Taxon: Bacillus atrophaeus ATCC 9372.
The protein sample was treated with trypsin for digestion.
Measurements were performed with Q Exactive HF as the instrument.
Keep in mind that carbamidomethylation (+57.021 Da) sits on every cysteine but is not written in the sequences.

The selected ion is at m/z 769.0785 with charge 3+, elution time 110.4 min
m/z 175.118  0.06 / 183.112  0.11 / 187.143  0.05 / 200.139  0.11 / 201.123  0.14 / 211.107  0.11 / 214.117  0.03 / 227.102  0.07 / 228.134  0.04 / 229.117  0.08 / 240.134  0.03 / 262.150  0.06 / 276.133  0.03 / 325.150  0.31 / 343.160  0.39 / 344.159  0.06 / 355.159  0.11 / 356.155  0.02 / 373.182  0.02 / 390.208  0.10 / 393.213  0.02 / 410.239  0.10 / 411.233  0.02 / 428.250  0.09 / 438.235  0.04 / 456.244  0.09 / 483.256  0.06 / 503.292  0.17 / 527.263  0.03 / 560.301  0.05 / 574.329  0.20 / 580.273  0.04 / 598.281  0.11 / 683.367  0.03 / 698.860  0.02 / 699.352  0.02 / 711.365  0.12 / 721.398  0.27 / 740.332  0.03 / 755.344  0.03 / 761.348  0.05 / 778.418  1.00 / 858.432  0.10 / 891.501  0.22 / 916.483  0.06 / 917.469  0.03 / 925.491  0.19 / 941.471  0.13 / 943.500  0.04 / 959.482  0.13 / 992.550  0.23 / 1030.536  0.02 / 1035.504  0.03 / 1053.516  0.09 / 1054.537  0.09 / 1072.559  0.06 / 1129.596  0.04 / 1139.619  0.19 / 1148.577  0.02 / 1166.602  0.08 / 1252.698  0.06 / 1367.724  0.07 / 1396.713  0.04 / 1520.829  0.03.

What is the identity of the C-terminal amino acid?
Arginine (R)

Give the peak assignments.
ion	m/z
y7	778.42
b3	343.16
b3-H2O	325.15
y6	721.40
y9	992.55
y8	891.50
y5	574.33
y10	1139.62
y16^2+	925.49
y4	503.29
a2	201.12
internal PEQKDI	711.37
internal NI-CO	200.14
internal PEQKD	598.28
internal PEQ	355.16
b2-H2O	211.11
y3	390.21
a4	428.25
b9	1053.52
b4	456.24
b10	1166.60
b2	229.12
y12	1367.72
internal PE	227.10
y16-H2O^2+	916.48
y2	262.15
y11	1252.70
internal PEQK	483.26
y1	175.12
b12-H2O	1396.71
b4-H2O	438.24
internal NI	228.13
b9^2+	527.26
b9-H2O	1035.50
internal GFA	276.13
internal VN	214.12
y18-NH3^2+	1030.54
y3-NH3	373.18
b12-NH3^2+	699.35
b12-H2O^2+	698.86

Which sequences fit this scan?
{"EVNIPEQKDIFTIGFAIQSR": "99%"}

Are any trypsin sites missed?
After K8; 1 in total.